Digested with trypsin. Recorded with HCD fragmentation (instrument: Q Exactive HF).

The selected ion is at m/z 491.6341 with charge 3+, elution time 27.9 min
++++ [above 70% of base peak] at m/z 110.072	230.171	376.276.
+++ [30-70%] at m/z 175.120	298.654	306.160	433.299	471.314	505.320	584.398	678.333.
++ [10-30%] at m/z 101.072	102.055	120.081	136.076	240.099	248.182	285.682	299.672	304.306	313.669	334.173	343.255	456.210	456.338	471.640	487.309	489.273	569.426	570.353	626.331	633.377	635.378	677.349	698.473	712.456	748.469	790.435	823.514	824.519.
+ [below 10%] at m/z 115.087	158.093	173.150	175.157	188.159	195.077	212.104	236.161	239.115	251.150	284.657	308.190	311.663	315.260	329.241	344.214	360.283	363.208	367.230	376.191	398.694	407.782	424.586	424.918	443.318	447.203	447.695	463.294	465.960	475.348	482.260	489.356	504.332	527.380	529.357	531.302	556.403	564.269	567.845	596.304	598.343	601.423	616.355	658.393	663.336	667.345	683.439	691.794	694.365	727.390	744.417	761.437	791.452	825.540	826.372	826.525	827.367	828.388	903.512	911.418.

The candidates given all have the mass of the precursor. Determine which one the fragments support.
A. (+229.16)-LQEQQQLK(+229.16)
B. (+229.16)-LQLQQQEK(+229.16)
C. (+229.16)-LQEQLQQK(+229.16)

B

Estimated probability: 99%
What each peak is: Q immonium = 101.072 | E immonium = 102.055 | tag ion = 230.171 | y_3-H2O^2 = 308.190 | a_1 = 315.260 | b_1 = 343.255 | y_1 = 376.276 | a_2 = 443.318 | b_2 = 471.314 | y_2-H2O = 487.309 | y_2 = 505.320 | a_3 = 556.403 | b_3 = 584.398 | y_3-NH3 = 616.355 | y_3 = 633.377 | b_4 = 712.456 | y_4-NH3 = 744.417 | y_4 = 761.437